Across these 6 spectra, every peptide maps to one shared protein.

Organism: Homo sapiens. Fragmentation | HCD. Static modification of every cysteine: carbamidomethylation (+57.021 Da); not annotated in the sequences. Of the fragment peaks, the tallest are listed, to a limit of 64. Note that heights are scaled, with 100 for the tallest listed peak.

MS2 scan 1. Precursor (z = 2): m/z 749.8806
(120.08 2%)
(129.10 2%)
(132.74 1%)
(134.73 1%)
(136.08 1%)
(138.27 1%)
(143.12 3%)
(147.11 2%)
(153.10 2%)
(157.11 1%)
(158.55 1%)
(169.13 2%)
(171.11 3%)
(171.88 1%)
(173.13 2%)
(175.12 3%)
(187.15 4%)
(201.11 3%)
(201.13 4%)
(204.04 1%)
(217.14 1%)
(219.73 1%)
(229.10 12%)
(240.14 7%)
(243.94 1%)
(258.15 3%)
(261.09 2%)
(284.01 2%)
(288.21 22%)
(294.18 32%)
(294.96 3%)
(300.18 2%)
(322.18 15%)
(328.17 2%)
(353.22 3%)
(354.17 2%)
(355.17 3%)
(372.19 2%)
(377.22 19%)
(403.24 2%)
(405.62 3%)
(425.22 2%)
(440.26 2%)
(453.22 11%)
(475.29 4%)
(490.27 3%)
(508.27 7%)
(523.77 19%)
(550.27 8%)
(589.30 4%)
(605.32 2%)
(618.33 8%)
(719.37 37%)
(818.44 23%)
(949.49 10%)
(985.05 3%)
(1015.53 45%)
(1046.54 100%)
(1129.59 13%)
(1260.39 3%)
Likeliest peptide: (pyro)-QPIMPMVTQSDLR
Est. probability: 99%
Peak identities:
(120.08 2%) "?"
(129.10 2%) "?"
(132.74 1%) "?"
(134.73 1%) "?"
(136.08 1%) "?"
(138.27 1%) "?"
(143.12 3%) "?"
(147.11 2%) "?"
(153.10 2%) "?"
(157.11 1%) "y1-H2O"
(158.55 1%) "?"
(169.13 2%) "?"
(171.11 3%) "?"
(171.88 1%) "?"
(173.13 2%) "internal-VT-CO"
(175.12 3%) "y1"
(187.15 4%) "?"
(201.11 3%) "internal-MP-CO"
(201.13 4%) "internal-VT"
(204.04 1%) "?"
(217.14 1%) "?"
(219.73 1%) "?"
(229.10 12%) "internal-MP"
(240.14 7%) "?"
(243.94 1%) "?"
(258.15 3%) "?"
(261.09 2%) "?"
(284.01 2%) "?"
(288.21 22%) "y2"
(294.18 32%) "a3"
(294.96 3%) "?"
(300.18 2%) "?"
(322.18 15%) "b3"
(328.17 2%) "internal-PMV"
(353.22 3%) "?"
(354.17 2%) "?"
(355.17 3%) "?"
(372.19 2%) "?"
(377.22 19%) "?"
(403.24 2%) "?"
(405.62 3%) "?"
(425.22 2%) "a4"
(440.26 2%) "?"
(453.22 11%) "b4"
(475.29 4%) "?"
(490.27 3%) "y4"
(508.27 7%) "?"
(523.77 19%) "y9^2"
(550.27 8%) "b5"
(589.30 4%) "y10^2"
(605.32 2%) "?"
(618.33 8%) "y5"
(719.37 37%) "y6"
(818.44 23%) "y7"
(949.49 10%) "y8"
(985.05 3%) "?"
(1015.53 45%) "?"
(1046.54 100%) "y9"
(1129.59 13%) "?"
(1260.39 3%) "?"

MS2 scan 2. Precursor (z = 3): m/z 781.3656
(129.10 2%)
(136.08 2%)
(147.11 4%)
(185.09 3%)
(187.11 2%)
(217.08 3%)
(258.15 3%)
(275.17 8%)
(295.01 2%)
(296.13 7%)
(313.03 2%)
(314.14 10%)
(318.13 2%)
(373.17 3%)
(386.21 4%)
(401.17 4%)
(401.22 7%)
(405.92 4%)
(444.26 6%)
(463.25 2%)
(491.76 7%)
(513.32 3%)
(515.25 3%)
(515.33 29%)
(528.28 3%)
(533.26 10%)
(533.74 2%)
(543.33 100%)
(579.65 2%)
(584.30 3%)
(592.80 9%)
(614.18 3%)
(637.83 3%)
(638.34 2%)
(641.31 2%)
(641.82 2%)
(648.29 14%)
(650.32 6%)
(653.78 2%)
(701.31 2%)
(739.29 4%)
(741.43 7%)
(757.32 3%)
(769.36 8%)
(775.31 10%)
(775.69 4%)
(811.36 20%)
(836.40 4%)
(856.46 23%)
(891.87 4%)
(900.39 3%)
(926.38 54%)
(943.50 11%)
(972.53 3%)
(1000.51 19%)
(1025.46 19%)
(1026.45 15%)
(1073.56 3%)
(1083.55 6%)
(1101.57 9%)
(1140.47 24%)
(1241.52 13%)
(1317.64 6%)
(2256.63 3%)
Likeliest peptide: RSLSVPTDSGTTDVDYDEEQK
Est. probability: 99%
Peak identities:
(129.10 2%) "y1-H2O"
(136.08 2%) "Imm-Y"
(147.11 4%) "y1"
(185.09 3%) "?"
(187.11 2%) "internal-SV"
(217.08 3%) "internal-TD"
(258.15 3%) "y2-NH3"
(275.17 8%) "y2"
(295.01 2%) "?"
(296.13 7%) "internal-PTD-H2O"
(313.03 2%) "?"
(314.14 10%) "internal-PTD"
(318.13 2%) "internal-TTD"
(373.17 3%) "?"
(386.21 4%) "y3-H2O"
(401.17 4%) "internal-PTDS"
(401.22 7%) "?"
(405.92 4%) "?"
(444.26 6%) "b4"
(463.25 2%) "b9-H2O^2"
(491.76 7%) "b10-H2O^2"
(513.32 3%) "?"
(515.25 3%) "y4-H2O"
(515.33 29%) "a5"
(528.28 3%) "?"
(533.26 10%) "y4"
(533.74 2%) "?"
(543.33 100%) "b5"
(579.65 2%) "?"
(584.30 3%) "?"
(592.80 9%) "b12-H2O^2"
(614.18 3%) "?"
(637.83 3%) "?"
(638.34 2%) "?"
(641.31 2%) "?"
(641.82 2%) "?"
(648.29 14%) "y5"
(650.32 6%) "b13-H2O^2"
(653.78 2%) "?"
(701.31 2%) "?"
(739.29 4%) "?"
(741.43 7%) "b7"
(757.32 3%) "?"
(769.36 8%) "?"
(775.31 10%) "?"
(775.69 4%) "p-NH3^3"
(811.36 20%) "y6"
(836.40 4%) "?"
(856.46 23%) "b8"
(891.87 4%) "y16-NH3^2"
(900.39 3%) "y16^2"
(926.38 54%) "y7"
(943.50 11%) "b9"
(972.53 3%) "?"
(1000.51 19%) "b10"
(1025.46 19%) "y8"
(1026.45 15%) "?"
(1073.56 3%) "a11"
(1083.55 6%) "b11-H2O"
(1101.57 9%) "b11"
(1140.47 24%) "y9"
(1241.52 13%) "y10"
(1317.64 6%) "b13"
(2256.63 3%) "?"

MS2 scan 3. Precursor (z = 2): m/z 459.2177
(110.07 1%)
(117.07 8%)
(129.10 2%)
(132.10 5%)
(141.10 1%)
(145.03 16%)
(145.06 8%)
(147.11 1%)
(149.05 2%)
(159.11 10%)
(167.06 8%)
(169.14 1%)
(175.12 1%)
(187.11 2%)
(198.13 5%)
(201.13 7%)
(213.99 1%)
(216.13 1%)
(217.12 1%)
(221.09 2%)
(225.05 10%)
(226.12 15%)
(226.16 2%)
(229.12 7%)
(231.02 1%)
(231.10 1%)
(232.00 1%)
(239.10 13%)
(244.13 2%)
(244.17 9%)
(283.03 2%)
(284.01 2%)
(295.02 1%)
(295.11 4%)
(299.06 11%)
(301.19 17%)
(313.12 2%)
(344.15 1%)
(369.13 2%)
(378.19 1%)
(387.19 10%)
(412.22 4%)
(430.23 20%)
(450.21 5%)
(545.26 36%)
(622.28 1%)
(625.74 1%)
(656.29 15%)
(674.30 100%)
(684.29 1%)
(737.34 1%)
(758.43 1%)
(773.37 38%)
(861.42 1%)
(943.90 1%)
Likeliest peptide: GSVEDEGPK
Est. probability: 99%
Peak identities:
(110.07 1%) "?"
(117.07 8%) "a2"
(129.10 2%) "y1-H2O"
(132.10 5%) "?"
(141.10 1%) "?"
(145.03 16%) "?"
(145.06 8%) "b2"
(147.11 1%) "y1"
(149.05 2%) "?"
(159.11 10%) "internal-SV-CO"
(167.06 8%) "?"
(169.14 1%) "?"
(175.12 1%) "?"
(187.11 2%) "internal-SV"
(198.13 5%) "?"
(201.13 7%) "internal-VE-CO"
(213.99 1%) "?"
(216.13 1%) "a3"
(217.12 1%) "?"
(221.09 2%) "?"
(225.05 10%) "?"
(226.12 15%) "b3-H2O"
(226.16 2%) "y2-H2O"
(229.12 7%) "internal-VE"
(231.02 1%) "?"
(231.10 1%) "?"
(232.00 1%) "?"
(239.10 13%) "?"
(244.13 2%) "b3"
(244.17 9%) "y2"
(283.03 2%) "?"
(284.01 2%) "?"
(295.02 1%) "?"
(295.11 4%) "?"
(299.06 11%) "?"
(301.19 17%) "y3"
(313.12 2%) "?"
(344.15 1%) "internal-VED"
(369.13 2%) "?"
(378.19 1%) "y7-H2O^2"
(387.19 10%) "y7^2"
(412.22 4%) "y4-H2O"
(430.23 20%) "y4"
(450.21 5%) "p-H2O^2"
(545.26 36%) "y5"
(622.28 1%) "?"
(625.74 1%) "?"
(656.29 15%) "y6-H2O"
(674.30 100%) "y6"
(684.29 1%) "?"
(737.34 1%) "?"
(758.43 1%) "?"
(773.37 38%) "y7"
(861.42 1%) "?"
(943.90 1%) "?"

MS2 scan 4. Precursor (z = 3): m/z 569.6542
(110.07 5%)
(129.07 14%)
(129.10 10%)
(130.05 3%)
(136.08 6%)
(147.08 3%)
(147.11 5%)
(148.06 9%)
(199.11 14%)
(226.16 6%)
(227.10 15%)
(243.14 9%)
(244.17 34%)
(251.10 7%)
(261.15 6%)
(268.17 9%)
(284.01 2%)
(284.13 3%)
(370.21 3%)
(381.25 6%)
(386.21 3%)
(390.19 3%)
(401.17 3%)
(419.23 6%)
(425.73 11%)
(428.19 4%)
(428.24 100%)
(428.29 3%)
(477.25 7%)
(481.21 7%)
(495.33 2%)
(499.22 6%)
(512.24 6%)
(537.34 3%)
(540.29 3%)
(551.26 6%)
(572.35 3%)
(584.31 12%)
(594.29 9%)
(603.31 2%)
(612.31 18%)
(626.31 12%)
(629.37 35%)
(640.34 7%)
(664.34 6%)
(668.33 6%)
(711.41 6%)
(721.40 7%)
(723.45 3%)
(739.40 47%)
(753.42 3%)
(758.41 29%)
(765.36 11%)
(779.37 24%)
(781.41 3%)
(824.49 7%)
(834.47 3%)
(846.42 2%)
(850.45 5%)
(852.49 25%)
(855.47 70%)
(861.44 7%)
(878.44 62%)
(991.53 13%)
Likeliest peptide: VKDEPGLLPEGGSALPK
Est. probability: 99%
Peak identities:
(110.07 5%) "?"
(129.07 14%) "?"
(129.10 10%) "y1-H2O"
(130.05 3%) "?"
(136.08 6%) "?"
(147.08 3%) "?"
(147.11 5%) "y1"
(148.06 9%) "?"
(199.11 14%) "internal-EP-CO"
(226.16 6%) "y2-H2O"
(227.10 15%) "internal-EP"
(243.14 9%) "?"
(244.17 34%) "y2"
(251.10 7%) "?"
(261.15 6%) "?"
(268.17 9%) "internal-PGL"
(284.01 2%) "?"
(284.13 3%) "internal-EPG"
(370.21 3%) "b7^2"
(381.25 6%) "internal-PGLL"
(386.21 3%) "?"
(390.19 3%) "?"
(401.17 3%) "?"
(419.23 6%) "y9-H2O^2"
(425.73 11%) "?"
(428.19 4%) "?"
(428.24 100%) "y9^2"
(428.29 3%) "y4"
(477.25 7%) "?"
(481.21 7%) "?"
(495.33 2%) "?"
(499.22 6%) "internal-PEGGSA"
(512.24 6%) "?"
(537.34 3%) "?"
(540.29 3%) "?"
(551.26 6%) "?"
(572.35 3%) "y6"
(584.31 12%) "?"
(594.29 9%) "?"
(603.31 2%) "?"
(612.31 18%) "?"
(626.31 12%) "b6"
(629.37 35%) "y7"
(640.34 7%) "b13^2"
(664.34 6%) "?"
(668.33 6%) "?"
(711.41 6%) "a7"
(721.40 7%) "b7-H2O"
(723.45 3%) "?"
(739.40 47%) "b7"
(753.42 3%) "?"
(758.41 29%) "y8"
(765.36 11%) "?"
(779.37 24%) "?"
(781.41 3%) "?"
(824.49 7%) "a8"
(834.47 3%) "?"
(846.42 2%) "?"
(850.45 5%) "?"
(852.49 25%) "b8"
(855.47 70%) "y9"
(861.44 7%) "?"
(878.44 62%) "?"
(991.53 13%) "?"

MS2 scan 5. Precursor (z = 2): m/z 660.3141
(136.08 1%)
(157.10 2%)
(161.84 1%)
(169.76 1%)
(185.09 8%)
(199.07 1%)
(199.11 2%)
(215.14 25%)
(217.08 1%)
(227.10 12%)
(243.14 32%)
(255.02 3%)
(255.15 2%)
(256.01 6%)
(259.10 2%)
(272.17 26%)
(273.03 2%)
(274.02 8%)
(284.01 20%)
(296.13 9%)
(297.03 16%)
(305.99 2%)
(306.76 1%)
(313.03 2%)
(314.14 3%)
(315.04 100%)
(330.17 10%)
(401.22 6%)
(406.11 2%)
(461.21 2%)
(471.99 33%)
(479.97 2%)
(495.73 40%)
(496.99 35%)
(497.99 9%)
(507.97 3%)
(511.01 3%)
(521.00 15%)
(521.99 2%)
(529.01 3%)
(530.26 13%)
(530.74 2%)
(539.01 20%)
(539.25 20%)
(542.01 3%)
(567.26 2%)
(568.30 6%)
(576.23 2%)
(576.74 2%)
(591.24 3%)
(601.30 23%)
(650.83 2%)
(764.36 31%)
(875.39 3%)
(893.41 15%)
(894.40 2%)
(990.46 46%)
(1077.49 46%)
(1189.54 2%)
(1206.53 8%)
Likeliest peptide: IESPEYAEEPR
Est. probability: 99%
Peak identities:
(136.08 1%) "Imm-Y"
(157.10 2%) "internal-SP-CO"
(161.84 1%) "?"
(169.76 1%) "?"
(185.09 8%) "internal-SP"
(199.07 1%) "internal-ES-H2O"
(199.11 2%) "internal-PE-CO"
(215.14 25%) "a2"
(217.08 1%) "internal-ES"
(227.10 12%) "internal-PE"
(243.14 32%) "b2"
(255.02 3%) "?"
(255.15 2%) "y2-NH3"
(256.01 6%) "?"
(259.10 2%) "internal-EE"
(272.17 26%) "y2"
(273.03 2%) "?"
(274.02 8%) "?"
(284.01 20%) "?"
(296.13 9%) "internal-ESP-H2O"
(297.03 16%) "?"
(305.99 2%) "?"
(306.76 1%) "?"
(313.03 2%) "?"
(314.14 3%) "internal-ESP"
(315.04 100%) "?"
(330.17 10%) "b3"
(401.22 6%) "y3"
(406.11 2%) "?"
(461.21 2%) "?"
(471.99 33%) "?"
(479.97 2%) "?"
(495.73 40%) "y8^2"
(496.99 35%) "?"
(497.99 9%) "?"
(507.97 3%) "?"
(511.01 3%) "?"
(521.00 15%) "?"
(521.99 2%) "?"
(529.01 3%) "?"
(530.26 13%) "y4"
(530.74 2%) "y9-NH3^2"
(539.01 20%) "?"
(539.25 20%) "y9^2"
(542.01 3%) "?"
(567.26 2%) "?"
(568.30 6%) "?"
(576.23 2%) "?"
(576.74 2%) "?"
(591.24 3%) "?"
(601.30 23%) "y5"
(650.83 2%) "?"
(764.36 31%) "y6"
(875.39 3%) "y7-H2O"
(893.41 15%) "y7"
(894.40 2%) "?"
(990.46 46%) "y8"
(1077.49 46%) "y9"
(1189.54 2%) "?"
(1206.53 8%) "y10"

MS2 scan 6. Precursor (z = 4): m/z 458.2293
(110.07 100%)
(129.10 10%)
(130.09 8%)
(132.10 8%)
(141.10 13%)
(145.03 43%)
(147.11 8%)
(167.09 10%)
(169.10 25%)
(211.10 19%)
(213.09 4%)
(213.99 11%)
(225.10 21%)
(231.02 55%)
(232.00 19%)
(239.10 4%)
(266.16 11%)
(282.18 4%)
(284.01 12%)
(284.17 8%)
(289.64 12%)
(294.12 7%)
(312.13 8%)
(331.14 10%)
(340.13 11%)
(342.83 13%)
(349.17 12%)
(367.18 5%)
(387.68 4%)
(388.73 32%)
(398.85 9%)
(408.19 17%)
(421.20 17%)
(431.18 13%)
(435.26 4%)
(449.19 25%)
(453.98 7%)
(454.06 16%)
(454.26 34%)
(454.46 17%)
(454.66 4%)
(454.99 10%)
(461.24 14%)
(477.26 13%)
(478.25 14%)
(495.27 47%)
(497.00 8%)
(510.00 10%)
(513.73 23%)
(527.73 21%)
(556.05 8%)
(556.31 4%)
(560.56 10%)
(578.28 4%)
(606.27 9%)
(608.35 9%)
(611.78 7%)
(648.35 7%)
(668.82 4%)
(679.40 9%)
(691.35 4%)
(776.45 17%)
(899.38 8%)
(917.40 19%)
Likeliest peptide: HSSHPDAQGHPAIPNHK
Est. probability: 99%
Peak identities:
(110.07 100%) "Imm-H"
(129.10 10%) "y1-H2O"
(130.09 8%) "y1-NH3"
(132.10 8%) "?"
(141.10 13%) "internal-PA-CO"
(145.03 43%) "?"
(147.11 8%) "y1"
(167.09 10%) "?"
(169.10 25%) "internal-PA"
(211.10 19%) "?"
(213.09 4%) "internal-PD"
(213.99 11%) "?"
(225.10 21%) "b2"
(231.02 55%) "?"
(232.00 19%) "?"
(239.10 4%) "?"
(266.16 11%) "y2-H2O"
(282.18 4%) "internal-PAI"
(284.01 12%) "?"
(284.17 8%) "y2"
(289.64 12%) "?"
(294.12 7%) "b3-H2O"
(312.13 8%) "b3"
(331.14 10%) "b6^2"
(340.13 11%) "?"
(342.83 13%) "?"
(349.17 12%) "internal-PNH"
(367.18 5%) "?"
(387.68 4%) "?"
(388.73 32%) "y7^2"
(398.85 9%) "?"
(408.19 17%) "b12^3"
(421.20 17%) "a4"
(431.18 13%) "b4-H2O"
(435.26 4%) "?"
(449.19 25%) "b4"
(453.98 7%) "p-NH3^4"
(454.06 16%) "?"
(454.26 34%) "?"
(454.46 17%) "?"
(454.66 4%) "?"
(454.99 10%) "?"
(461.24 14%) "y13^3"
(477.26 13%) "y9-NH3^2"
(478.25 14%) "y4-NH3"
(495.27 47%) "y4"
(497.00 8%) "?"
(510.00 10%) "?"
(513.73 23%) "?"
(527.73 21%) "b10^2"
(556.05 8%) "?"
(556.31 4%) "?"
(560.56 10%) "?"
(578.28 4%) "?"
(606.27 9%) "internal-PDAQGH"
(608.35 9%) "y5"
(611.78 7%) "b12^2"
(648.35 7%) "?"
(668.82 4%) "?"
(679.40 9%) "y6"
(691.35 4%) "y13^2"
(776.45 17%) "y7"
(899.38 8%) "b9-H2O"
(917.40 19%) "b9"

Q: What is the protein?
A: NHS-like protein 2 (NHSL2, Q5HYW2).

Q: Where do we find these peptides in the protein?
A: RSLSVPTDSGTTDVDYDEEQK (497-517), VKDEPGLLPEGGSALPK (578-594), HSSHPDAQGHPAIPNHK (611-627), QPIMPMVTQSDLR (817-829), IESPEYAEEPR (845-855), GSVEDEGPK (969-977).

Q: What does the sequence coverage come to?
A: 88 of 1225 residues, which is 7%.